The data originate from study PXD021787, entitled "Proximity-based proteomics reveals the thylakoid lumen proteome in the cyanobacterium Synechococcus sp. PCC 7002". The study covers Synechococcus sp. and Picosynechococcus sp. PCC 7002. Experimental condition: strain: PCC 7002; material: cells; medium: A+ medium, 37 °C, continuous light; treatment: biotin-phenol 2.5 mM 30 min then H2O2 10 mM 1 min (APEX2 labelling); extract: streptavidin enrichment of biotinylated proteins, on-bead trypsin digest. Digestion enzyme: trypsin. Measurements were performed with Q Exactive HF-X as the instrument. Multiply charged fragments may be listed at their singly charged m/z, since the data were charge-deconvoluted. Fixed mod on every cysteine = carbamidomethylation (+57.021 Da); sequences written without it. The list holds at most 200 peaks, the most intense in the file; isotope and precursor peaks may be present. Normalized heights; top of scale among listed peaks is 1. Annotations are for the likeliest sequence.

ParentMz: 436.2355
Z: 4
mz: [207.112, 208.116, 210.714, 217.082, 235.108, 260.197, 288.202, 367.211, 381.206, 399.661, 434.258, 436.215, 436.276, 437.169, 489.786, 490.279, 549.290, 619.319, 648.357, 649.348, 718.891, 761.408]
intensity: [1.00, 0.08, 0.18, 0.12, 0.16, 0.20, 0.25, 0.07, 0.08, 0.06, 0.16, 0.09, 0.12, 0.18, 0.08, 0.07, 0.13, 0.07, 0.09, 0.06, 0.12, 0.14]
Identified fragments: 207.11 [a2+]; 260.20 [y2+]; 235.11 [b2+]; 434.26 [y4+]; 761.41 [b7+]; 549.29 [y5+]; 718.89 [y13++]; 648.36 [y6+]; 208.12 [a2+ isotope]; 381.21 [b7++]
First choice: AYADALRPHVVDSSLK
Conf.: strong, 90%
Theoretical neutral mass: 1740.9159 Da; Error: -1.7 ppm; Share of listed intensity explained: 61%; Bond coverage: 7 of 15; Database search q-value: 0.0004; Observed mass: 1740.913 Da